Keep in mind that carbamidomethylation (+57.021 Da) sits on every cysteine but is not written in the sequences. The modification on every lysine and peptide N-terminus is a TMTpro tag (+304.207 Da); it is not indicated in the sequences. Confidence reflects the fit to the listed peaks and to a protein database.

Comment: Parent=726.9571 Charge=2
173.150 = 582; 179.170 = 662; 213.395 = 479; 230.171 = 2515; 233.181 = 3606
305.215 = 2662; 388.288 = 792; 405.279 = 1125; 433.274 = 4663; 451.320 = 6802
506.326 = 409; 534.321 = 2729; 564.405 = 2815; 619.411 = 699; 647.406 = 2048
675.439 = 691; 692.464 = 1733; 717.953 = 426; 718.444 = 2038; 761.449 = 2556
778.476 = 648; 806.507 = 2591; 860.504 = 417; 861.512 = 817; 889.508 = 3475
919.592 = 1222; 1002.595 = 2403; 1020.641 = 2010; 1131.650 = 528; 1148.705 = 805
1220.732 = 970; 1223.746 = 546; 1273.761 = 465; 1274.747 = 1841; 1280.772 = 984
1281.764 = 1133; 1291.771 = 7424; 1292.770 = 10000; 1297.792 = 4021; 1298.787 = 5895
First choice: QTLNQLK
Assignment confidence: secure, 99%
Lower-ranked matches: -
Modified residues: only the fixed ones | Calculated mass: 1451.8957 Da | Mass error: +2.7 ppm | Intensity explained: 50% | Source protein: CCR4-NOT transcription complex subunit 10 (CNOT10, Q9H9A5) | Observed mass: 1451.900 Da | Order not fixed by the main ion series: none
Marked peaks:
* 451.320 = y1
* 433.274 = b1
* 889.508 = b5
* 564.405 = y2
* 534.321 = b2
* 305.215 = whole tag
* 806.507 = y4
* 761.449 = b4
* 1002.595 = b6
* 647.406 = b3
* 718.444 = precursor-17^2+
* 1020.641 = y6
* 692.464 = y3
* 919.592 = y5
* 405.279 = a1
* 861.512 = a5
* 619.411 = a3
* 675.439 = y3-17
* 717.953 = precursor-18^2+
* 506.326 = a2

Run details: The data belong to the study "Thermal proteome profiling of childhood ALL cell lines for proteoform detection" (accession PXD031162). The sample material stems from Homo sapiens. Experimental condition: material: cells; health: childhood B cell precursor acute lymphoblastic leukemia; extract: soluble protein after heat treatment; fraction: 57. The proteins were cleaved with trypsin. Fragmentation by HCD; spectra measured on Q Exactive HF.